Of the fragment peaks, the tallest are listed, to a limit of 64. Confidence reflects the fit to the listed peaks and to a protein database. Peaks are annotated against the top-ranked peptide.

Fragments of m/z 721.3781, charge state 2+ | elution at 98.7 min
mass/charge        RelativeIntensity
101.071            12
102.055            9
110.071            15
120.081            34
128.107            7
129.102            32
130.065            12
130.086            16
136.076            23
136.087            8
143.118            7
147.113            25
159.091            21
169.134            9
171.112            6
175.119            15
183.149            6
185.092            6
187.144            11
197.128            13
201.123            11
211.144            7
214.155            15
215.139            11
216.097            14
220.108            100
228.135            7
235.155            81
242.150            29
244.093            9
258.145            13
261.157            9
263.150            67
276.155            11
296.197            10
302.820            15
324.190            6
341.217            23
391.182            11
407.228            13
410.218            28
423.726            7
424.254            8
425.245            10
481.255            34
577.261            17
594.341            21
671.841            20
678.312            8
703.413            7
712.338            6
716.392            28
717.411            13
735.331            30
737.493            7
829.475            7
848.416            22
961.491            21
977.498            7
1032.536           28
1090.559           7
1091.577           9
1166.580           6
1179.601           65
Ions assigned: a(2) 235.155 | b(2) 263.150 | y(10) 1179.601 | b(4) 481.255 | imm F 120.081 | y(1)-H2O 129.102 | y(6) 735.331 | y(9) 1032.536 | b(3) 410.218 | y(1) 147.113 | y(7) 848.416 | y(8) 961.491 | imm W 159.091 | b(5) 594.341 | y(4) 577.261 | y(1)-NH3 130.086 | imm H 110.071 | y(2)-H2O 258.145 | y(2) 276.155 | y(3) 391.182 | imm E 102.055 | y(5) 678.312 | int(LG-CO) 143.118 | int(LG) 171.112
Top hit: (+26.02)-VHFALLGTWDEK
Estimated probability: 0.80
Precursor neutral mass: 1440.742 Da

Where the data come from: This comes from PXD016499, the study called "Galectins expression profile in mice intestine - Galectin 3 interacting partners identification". The sample analysed here came from Mus musculus. Conditions of this sample: strain: C57BL/6; material: jejunum enterocytes. Proteolysis was carried out with trypsin. Precursors were fragmented using HCD.